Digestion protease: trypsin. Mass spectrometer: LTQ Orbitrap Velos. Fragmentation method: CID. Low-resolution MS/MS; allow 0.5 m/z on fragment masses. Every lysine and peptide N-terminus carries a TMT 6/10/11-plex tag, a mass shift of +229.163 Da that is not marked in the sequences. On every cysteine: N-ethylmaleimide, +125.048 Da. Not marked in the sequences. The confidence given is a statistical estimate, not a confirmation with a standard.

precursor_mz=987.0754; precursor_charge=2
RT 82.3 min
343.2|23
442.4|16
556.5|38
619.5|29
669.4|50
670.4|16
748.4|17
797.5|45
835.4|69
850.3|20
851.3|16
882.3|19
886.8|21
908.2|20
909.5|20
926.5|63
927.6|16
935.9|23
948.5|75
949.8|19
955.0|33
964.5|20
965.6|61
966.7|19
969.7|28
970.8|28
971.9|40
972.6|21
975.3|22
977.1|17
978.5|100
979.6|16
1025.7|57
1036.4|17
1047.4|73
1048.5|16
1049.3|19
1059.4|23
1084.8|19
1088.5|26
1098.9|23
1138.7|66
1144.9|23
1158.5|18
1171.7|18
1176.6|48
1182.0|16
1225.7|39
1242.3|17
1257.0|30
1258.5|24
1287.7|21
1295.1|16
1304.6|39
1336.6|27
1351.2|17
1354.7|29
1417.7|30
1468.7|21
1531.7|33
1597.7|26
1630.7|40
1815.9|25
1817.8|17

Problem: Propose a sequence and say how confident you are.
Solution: IVNLQEVLSENEK
Estimated confidence: very strong

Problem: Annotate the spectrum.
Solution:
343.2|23 [b1]
442.4|16 [b2]
556.5|38 [b3]
619.5|29 [y3]
669.4|50 [b4]
670.4|16 [b4 13C]
748.4|17 [y4]
797.5|45 [b5]
835.4|69 [y5]
850.3|20 [?]
851.3|16 [?]
882.3|19 [?]
886.8|21 [?]
908.2|20 [?]
909.5|20 [b6-NH3]
926.5|63 [b6]
927.6|16 [b6 13C]
935.9|23 [?]
948.5|75 [y6]
949.8|19 [?]
955.0|33 [?]
964.5|20 [?]
965.6|61 [?]
966.7|19 [?]
969.7|28 [?]
970.8|28 [?]
971.9|40 [?]
972.6|21 [?]
975.3|22 [?]
977.1|17 [?]
978.5|100 [prec-H2O++]
979.6|16 [?]
1025.7|57 [?]
1036.4|17 [?]
1047.4|73 [y7]
1048.5|16 [y7 13C]
1049.3|19 [?]
1059.4|23 [?]
1084.8|19 [?]
1088.5|26 [?]
1098.9|23 [?]
1138.7|66 [b8]
1144.9|23 [?]
1158.5|18 [y8-H2O]
1171.7|18 [?]
1176.6|48 [y8]
1182.0|16 [?]
1225.7|39 [b9]
1242.3|17 [?]
1257.0|30 [?]
1258.5|24 [?]
1287.7|21 [y9-NH3]
1295.1|16 [?]
1304.6|39 [y9]
1336.6|27 [?]
1351.2|17 [?]
1354.7|29 [b10]
1417.7|30 [y10]
1468.7|21 [b11]
1531.7|33 [y11]
1597.7|26 [b12]
1630.7|40 [y12]
1815.9|25 [?]
1817.8|17 [?]

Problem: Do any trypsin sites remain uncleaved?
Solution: No missed cleavages.

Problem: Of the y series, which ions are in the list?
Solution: y3, y4, y5, y6, y7, y8, y9, y10, y11 and y12.